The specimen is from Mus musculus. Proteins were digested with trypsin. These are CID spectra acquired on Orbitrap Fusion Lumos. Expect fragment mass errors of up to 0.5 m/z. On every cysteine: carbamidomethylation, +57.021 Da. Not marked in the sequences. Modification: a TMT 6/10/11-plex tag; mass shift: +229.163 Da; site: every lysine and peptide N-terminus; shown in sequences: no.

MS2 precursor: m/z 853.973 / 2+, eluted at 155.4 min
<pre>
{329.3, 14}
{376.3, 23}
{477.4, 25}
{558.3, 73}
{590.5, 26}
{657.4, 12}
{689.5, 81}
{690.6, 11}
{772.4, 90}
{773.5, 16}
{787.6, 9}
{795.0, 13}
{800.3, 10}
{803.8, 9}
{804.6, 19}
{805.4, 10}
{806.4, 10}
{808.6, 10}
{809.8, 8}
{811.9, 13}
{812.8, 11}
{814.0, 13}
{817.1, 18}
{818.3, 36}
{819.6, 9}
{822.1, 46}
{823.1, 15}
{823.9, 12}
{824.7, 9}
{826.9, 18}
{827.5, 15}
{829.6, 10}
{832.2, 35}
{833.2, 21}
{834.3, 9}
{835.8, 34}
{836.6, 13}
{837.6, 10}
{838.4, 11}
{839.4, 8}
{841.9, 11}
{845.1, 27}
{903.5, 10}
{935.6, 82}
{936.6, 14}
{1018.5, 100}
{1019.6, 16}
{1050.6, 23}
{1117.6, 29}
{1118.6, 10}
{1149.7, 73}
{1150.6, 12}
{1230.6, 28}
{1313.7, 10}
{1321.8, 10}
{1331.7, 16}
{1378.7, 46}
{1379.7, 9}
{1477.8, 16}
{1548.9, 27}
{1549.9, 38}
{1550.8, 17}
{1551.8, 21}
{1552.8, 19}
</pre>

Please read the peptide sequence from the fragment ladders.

Precursor neutral mass is 1705.931 Da (m/z 853.973, charge state 2+).

Reading from the C-terminal end, the y series starts at water plus a proton (19.018):
y1 376.3: +357.3 = K(+229.16)
y2 477.4: +101.1 = T
y3 590.5: +113.1 = L/I
y4 689.5: +99.0 = V
y5 804.6: +115.1 = D
y6 935.6: +131.0 = M
y7 1050.6: +115.0 = D
y8 1149.7: +99.1 = V
y10 1321.8: +172.1 = perhaps A + T, or D + G (order unknown)
y11 1378.7: +56.9 = G
Delta (MH+ - last y): 328.2 = V with the terminal +229.16

b series, read from the N-terminus, beginning at a proton (1.007):
b1 329.3: +328.3 = V with the terminal +229.16
b(n) 558.3: +229.0 = perhaps D + N, or Q + T (order unknown)
b(n) 657.4: +99.1 = V
b(n) 772.4: +115.0 = D
b(n) 903.5: +131.1 = M
b(n) 1018.5: +115.0 = D
b(n) 1117.6: +99.1 = V
b(n) 1230.6: +113.0 = L/I
b(n) 1331.7: +101.1 = T
Subtract the last b ion from the whole peptide (MH+, less water): 357.2 = K(+229.16)

From these steps alone: VG[gap 172.1]VDMDVLTK. L is written for L/I.

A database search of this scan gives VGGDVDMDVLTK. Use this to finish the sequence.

172.1 = GD (calculated 172.048)
The peptide's calculated mass is 1705.933 Da.

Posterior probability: 0.99
What each peak is: 1018.5 = b8+; 772.4 = b6+; 935.6 = y6+; 689.5 = y4+; 558.3 = b4+; 1149.7 = y8+; 1378.7 = y11+; 1117.6 = b9+; 1230.6 = b10+; 845.1 = parent-H2O++; 590.5 = y3+; 477.4 = y2+; 1050.6 = y7+; 376.3 = y1+; 804.6 = y5+; 1019.6 = b8+ 13C; 773.5 = b6+ 13C; 1331.7 = b11+; 329.3 = b1+; 936.6 = y6+ 13C; 657.4 = b5+; 1150.6 = y8+ 13C; 690.6 = y4+ 13C; 1321.8 = y10+; 805.4 = y5+ 13C; 1313.7 = b11-H2O+; 903.5 = b7+; 1118.6 = b9+ 13C; 787.6 = y5-NH3+; 1379.7 = y11+ 13C